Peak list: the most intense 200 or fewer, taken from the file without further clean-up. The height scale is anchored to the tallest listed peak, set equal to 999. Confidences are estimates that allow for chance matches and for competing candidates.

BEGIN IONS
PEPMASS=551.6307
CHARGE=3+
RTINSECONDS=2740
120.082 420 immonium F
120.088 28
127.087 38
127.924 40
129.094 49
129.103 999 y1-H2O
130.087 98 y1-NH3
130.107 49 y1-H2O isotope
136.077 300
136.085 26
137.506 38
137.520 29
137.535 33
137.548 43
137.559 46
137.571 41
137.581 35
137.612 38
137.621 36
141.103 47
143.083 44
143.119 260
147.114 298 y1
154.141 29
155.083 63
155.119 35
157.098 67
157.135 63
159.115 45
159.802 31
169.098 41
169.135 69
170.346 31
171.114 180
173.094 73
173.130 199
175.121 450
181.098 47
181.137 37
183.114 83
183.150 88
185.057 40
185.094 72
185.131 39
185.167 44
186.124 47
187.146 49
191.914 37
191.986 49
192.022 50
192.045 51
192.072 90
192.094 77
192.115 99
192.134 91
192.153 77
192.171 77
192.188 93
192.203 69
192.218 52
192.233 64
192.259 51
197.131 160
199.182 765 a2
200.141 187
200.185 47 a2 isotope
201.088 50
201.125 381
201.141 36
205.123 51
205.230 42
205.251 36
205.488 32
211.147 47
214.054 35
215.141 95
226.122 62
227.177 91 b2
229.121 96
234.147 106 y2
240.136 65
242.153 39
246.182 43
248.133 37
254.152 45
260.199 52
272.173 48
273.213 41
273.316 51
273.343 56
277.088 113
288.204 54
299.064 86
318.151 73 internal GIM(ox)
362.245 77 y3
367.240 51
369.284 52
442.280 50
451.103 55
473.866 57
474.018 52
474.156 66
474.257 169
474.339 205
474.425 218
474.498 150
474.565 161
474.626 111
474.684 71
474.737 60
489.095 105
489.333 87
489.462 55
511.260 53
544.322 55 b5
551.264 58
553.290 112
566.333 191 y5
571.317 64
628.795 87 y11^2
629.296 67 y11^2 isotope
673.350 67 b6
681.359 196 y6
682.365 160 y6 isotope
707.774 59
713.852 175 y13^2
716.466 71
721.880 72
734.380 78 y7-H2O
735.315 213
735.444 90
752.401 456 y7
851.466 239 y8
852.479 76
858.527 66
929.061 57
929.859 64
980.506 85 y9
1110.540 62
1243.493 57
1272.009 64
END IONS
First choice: IIGIM(ox)EEVADGFKSK, probability 99%
Modifications: oxidation on M5; Chemical formula: C73H121N17O24S; Backbone bonds with an ion: 11 of 14; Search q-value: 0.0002; Observed mass: 1651.870 Da; Order not shown by the fragments: G3-I4, G11-F12

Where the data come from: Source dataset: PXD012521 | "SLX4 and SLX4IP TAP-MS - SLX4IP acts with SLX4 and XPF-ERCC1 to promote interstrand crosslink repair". organism=Homo sapiens. Conditions of this sample: strain: HEK293T; material: cells; treatment: mitomycin C; dose: 100 ng/ml; time: 24 h; extract: tandem affinity purification (streptavidin and S-protein beads). Proteolysis was carried out with trypsin. These are HCD spectra acquired on Q Exactive.